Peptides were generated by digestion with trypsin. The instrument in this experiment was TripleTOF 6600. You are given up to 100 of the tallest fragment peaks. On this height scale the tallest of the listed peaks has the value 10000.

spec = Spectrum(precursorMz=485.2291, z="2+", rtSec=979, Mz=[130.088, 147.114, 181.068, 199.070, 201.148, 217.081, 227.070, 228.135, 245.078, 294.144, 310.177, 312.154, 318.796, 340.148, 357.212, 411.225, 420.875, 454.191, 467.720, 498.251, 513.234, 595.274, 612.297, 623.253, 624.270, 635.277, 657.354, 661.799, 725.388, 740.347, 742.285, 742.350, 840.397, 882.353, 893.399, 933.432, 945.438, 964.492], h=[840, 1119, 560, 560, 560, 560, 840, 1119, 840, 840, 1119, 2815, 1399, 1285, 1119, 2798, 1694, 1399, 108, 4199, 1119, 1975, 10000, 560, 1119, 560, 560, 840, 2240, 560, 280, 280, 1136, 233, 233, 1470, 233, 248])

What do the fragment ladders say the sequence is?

For precursor m/z 485.2291 and charge 2+: neutral mass 968.444 Da.

Reading the y ions from the C-terminus, with water plus a proton (19.018) as the start:
y1 147.114: +128.096 = K
y2 310.177: +163.063 = Y
y3 411.225: +101.048 = T
y4 498.251: +87.026 = S
y5 612.297: +114.046 = N
y6 725.388: +113.091 = L/I
y7 840.397: +115.009 = D
The whole peptide (MH+) lies 129.05 above the last y ion, matching E

EDINSTYK is the matched peptide, and its calculated mass is 968.445 Da. The steps do not tell L from I, so the letters chosen there are not shown by the ladders.

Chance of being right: 99%
Peak assignments: 130.09 -> y1-17, 147.11 -> y1, 217.08 -> a2, 227.07 -> b2-18, 228.14 -> internal-IN, 245.08 -> b2, 310.18 -> y2, 340.15 -> b3-18, 411.23 -> y3, 454.19 -> b4-18, 498.25 -> y4, 595.27 -> y5-17, 612.30 -> y5, 725.39 -> y6, 840.40 -> y7